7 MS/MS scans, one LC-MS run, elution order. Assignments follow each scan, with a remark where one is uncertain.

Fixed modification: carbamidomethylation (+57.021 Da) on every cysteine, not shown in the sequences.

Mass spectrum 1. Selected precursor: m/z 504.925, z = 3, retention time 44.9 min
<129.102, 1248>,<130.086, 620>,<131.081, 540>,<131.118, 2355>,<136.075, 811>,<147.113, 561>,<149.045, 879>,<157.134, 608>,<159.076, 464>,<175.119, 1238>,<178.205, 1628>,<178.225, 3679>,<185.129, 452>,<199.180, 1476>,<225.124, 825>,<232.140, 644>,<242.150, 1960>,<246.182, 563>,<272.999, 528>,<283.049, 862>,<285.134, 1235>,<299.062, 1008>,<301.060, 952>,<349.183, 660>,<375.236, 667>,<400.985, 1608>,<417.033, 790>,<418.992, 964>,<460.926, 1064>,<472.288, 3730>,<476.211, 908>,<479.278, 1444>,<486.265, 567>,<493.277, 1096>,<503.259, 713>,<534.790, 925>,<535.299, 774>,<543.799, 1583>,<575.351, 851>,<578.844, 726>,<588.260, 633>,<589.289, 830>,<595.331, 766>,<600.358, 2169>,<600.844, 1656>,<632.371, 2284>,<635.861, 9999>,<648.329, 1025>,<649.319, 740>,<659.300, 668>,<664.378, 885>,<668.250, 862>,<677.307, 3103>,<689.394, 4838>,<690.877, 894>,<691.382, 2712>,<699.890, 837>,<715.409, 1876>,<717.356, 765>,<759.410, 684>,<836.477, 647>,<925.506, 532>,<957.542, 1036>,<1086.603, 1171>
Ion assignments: 689.39 y6 | 677.31 b6 | 632.37 y5 | 129.10 y1-H2O | 285.13 b2 | 575.35 y4 | 136.08 immonium Y | 659.30 b6-H2O | 588.26 b5-H2O | 130.09 y1-NH3 | 246.18 y2 | 147.11 y1
Suggested sequence: FHYGTAFGGSK[GG]VK (prob. 99%)
Explained intensity: 20%
Protein match: DNA-directed RNA polymerase III subunit RPC2 (POLR3B, Q9NW08)
Location: 958-970

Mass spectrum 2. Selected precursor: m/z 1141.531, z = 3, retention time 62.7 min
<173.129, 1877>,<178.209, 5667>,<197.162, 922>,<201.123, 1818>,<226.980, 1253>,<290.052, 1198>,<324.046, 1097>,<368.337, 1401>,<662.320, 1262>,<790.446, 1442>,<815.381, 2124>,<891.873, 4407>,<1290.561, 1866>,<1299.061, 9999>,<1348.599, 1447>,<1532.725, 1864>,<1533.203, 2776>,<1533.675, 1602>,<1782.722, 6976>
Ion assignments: 1299.06 y24 2+ | 1782.72 y15 | 891.87 y15 2+ | 173.13 a2 | 1290.56 y24-NH3 2+ | 1532.73 y29 2+ | 201.12 b2 | 1348.60 y25 2+
Suggested sequence: TVGTPIASVPGSTNTGTVPGSEKDSDSMETEEK[GG] (prob. 40%); TVGTPIASVPGSTNTGTVPGSEK[GG]DSDSMETEEK (prob. 20%)
The doubt is over which residue is modified.

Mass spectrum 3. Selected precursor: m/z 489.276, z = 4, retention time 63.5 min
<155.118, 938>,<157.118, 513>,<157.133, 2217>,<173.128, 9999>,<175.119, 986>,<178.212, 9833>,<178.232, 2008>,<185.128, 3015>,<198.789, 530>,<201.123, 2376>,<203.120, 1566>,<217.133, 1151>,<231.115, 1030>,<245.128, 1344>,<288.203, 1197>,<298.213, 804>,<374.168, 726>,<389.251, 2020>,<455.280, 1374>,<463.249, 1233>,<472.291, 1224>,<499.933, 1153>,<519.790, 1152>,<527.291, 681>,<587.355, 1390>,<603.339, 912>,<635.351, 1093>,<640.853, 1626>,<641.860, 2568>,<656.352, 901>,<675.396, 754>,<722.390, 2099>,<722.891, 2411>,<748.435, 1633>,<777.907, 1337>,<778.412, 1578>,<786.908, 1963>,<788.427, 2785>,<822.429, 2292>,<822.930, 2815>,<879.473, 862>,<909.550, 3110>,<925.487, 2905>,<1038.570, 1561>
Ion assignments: 909.55 y7 | 185.13 b2 | 641.86 y10 2+ | 157.13 a2 | 587.36 y4 | 455.28 y7 2+ | 472.29 y3-H2O | 603.34 b15 3+ | 298.21 b3
Suggested sequence: IAILTCPFEPPKPK[GG]TK (prob. 70%); IAILTCPFEPPKPKTK[GG] (prob. 15%)
The doubt is over which residue is modified.
Protein match: T-complex protein 1 subunit epsilon (CCT5, P48643)
Location: 248-263

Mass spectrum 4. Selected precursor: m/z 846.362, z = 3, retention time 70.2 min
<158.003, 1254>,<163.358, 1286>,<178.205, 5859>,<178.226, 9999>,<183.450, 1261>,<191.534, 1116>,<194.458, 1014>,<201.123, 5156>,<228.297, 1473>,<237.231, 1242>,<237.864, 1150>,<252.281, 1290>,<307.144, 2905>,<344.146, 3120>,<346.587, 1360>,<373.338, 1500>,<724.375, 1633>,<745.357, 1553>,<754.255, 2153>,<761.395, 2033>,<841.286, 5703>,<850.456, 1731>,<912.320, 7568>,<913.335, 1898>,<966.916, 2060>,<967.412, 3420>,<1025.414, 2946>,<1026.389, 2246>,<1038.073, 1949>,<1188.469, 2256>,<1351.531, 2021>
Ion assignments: 912.32 y8 | 841.29 y7 | 201.12 a2 | 967.41 y15 2+ iso1 | 344.15 b3 | 1025.41 y9 | 307.14 y2 | 1188.47 y10 | 754.26 y6 | 966.92 y15 2+ | 1351.53 y11
Suggested sequence: DLDFNPNK[GG]QYYLASCGDDCK (prob. 90%)
Explained intensity: 48%
Protein match: EARP and GARP complex-interacting protein 1 (EIPR1, Q53HC9)
Location: 233-252

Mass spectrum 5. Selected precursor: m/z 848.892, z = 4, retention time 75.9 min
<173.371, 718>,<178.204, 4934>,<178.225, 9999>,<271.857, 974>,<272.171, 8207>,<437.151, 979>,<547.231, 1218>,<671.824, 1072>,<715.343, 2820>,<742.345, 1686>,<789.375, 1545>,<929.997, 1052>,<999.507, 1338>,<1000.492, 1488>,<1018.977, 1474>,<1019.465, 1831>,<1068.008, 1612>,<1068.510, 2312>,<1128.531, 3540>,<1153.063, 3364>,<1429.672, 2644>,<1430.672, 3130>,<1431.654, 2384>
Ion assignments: 272.17 y2 | 1128.53 b10 | 1430.67 y11 iso1 | 715.34 y11 2+ | 1429.67 y11 | 1019.47 y7 | 742.35 b6 | 789.38 y5 | 999.51 b9 | 547.23 y4 | 671.82 b12 2+ | 437.15 internal CFE
Suggested sequence: AYHEQLSVAEITNACFEPANQMVK[GG]CDPR (prob. 90%)
Explained intensity: 50%

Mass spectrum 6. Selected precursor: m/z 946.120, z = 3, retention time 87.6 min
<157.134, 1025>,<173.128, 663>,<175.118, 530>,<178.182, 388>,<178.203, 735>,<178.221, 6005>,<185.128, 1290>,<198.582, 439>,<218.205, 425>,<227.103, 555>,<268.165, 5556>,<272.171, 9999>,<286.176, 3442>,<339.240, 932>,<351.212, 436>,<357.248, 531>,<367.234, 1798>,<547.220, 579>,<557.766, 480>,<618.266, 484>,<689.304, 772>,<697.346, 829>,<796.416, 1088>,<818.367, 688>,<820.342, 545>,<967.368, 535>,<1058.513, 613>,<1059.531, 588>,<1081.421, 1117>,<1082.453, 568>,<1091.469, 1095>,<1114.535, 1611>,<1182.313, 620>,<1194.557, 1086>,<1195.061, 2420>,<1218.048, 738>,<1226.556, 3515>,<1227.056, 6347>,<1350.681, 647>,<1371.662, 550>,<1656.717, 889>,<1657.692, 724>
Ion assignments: 272.17 y2 | 1227.06 y20 2+ iso1 | 268.17 b3-H2O | 1226.56 y20 2+ | 286.18 b3 | 1195.06 y20-CH4SO 2+ iso1 | 367.23 b4-H2O | 185.13 b2 | 1081.42 y9 | 1194.56 y20-CH4SO 2+ | 157.13 a2 | 697.35 internal PELTQQ | 689.30 y6 | 1218.05 y20-NH3 2+ | 227.10 internal PE | 820.34 y7 | 175.12 y1 | 618.27 y5
Suggested sequence: ALTVPELTQQVFDAK[GG]NM[Oxidation]MAACDPR (prob. 95%)
Explained intensity: 66%
Protein match: Tubulin beta chain (TUBB, P07437)
Location: 283-306

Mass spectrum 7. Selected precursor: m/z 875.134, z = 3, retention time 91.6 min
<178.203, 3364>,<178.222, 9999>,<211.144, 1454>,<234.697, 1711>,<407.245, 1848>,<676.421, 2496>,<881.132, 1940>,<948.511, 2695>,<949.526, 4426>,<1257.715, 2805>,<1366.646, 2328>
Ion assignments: 1257.72 y10 | 948.51 y7 | 676.42 b7 | 1366.65 b13 | 407.25 b4
Suggested sequence: VHAVIGVLMDDTDPLVTVMK[GG]VEK (prob. 55%)

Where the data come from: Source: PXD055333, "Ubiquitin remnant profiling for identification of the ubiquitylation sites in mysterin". organism=Homo sapiens. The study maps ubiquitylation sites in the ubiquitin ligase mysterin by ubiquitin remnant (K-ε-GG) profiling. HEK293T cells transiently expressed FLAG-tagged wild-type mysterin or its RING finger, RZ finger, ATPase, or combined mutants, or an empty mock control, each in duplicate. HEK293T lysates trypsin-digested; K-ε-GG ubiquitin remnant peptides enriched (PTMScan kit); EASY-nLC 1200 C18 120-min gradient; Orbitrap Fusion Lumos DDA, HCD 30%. Sample details: strain: HEK293T; material: cells; genotype: mysterin ATPase mutant (K2426A/K2775A) overexpression; extract: K-ε-GG ubiquitin remnant peptide enrichment. Protease used: trypsin. Fragmentation: HCD; instrument: Orbitrap Fusion Lumos.